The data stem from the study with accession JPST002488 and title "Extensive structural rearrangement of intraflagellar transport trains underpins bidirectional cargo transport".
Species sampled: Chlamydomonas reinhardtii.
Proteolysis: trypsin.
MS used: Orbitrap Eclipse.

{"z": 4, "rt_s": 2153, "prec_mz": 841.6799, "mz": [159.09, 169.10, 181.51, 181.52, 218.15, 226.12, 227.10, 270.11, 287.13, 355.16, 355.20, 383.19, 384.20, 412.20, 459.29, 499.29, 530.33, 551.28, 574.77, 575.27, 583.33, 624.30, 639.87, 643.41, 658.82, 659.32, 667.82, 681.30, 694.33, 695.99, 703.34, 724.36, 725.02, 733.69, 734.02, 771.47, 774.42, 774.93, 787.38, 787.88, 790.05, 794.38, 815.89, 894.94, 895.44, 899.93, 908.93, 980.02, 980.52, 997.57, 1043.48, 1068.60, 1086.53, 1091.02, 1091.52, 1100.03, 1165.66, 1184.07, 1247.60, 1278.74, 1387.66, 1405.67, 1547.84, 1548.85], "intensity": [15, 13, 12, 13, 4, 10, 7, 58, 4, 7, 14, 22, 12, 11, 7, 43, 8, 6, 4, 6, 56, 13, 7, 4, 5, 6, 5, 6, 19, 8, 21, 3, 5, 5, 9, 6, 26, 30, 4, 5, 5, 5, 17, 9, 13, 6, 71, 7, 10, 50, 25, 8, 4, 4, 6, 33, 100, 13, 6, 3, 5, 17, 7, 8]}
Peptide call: KAPVHQAEDDGVSAPAGWPGDLPAPEQLAGAIAK (confidence 99%)
PTMs: none | Precursor error: +0.3 ppm | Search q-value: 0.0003 | From protein: Centrosomal protein of 104 kDa (CHLRE_10g431150v5, A0A2K3D9W0) | Protein's organism: Chlamydomonas reinhardtii | Observed mass: 3362.690 Da | Order not shown by the fragments: K1-D10, P15-A16, P19-D21, P25-E26, G30-I32, A33-K34
Explained peaks: 218.15: y2 +AK; 459.29: y5 +GAI; 530.33: y6 +A; 643.41: y7 +L; 771.47: y8 +Q; 997.57: y10 +PE; 499.29: y10^2+; 1068.60: y11 +A; 1165.66: y12 +P; 583.33: y12^2+; 1278.74: y13 +L; 639.87: y13^2+; 1547.84: y16 +PGD; 774.42: y16^2+; 980.02: y20^2+; 1091.52: b10; 574.77: b11^2+ +G; 1247.60: b12 +V; 624.30: b12^2+; 667.82: b13^2+ +S; 1405.67: b14 +A; 703.34: b14^2+; 787.38: b16^2+ +PA; 815.89: b17^2+ +G; 908.93: b18^2+ +W; 1043.48: b21^2+ +PGD; 695.99: b21^3+; 1100.03: b22^2+ +L; 733.69: b22^3+; 1184.07: b24^2+ +PA; 658.82: b13-H2O^2+; 1387.66: b14-H2O; 694.33: b14-H2O^2+; 899.93: b18-H2O^2+; 1091.02: b22-H2O^2+; 169.10: internal AP; 226.12: internal PAG; 227.10: internal PE; 270.11: internal PGD; 355.16: internal PEQ; 355.20: internal VSAP; 383.19: internal PGDL; 412.20: internal PAGW; 551.28: internal PGDLPA; 159.09: W immonium; 659.32: b13-H2O^2+ isotope; 734.02: b22^3+ isotope; 774.93: y16^2+ isotope; 787.88: b16^2+ isotope; 980.52: y20^2+ isotope; 1548.85: y16 isotope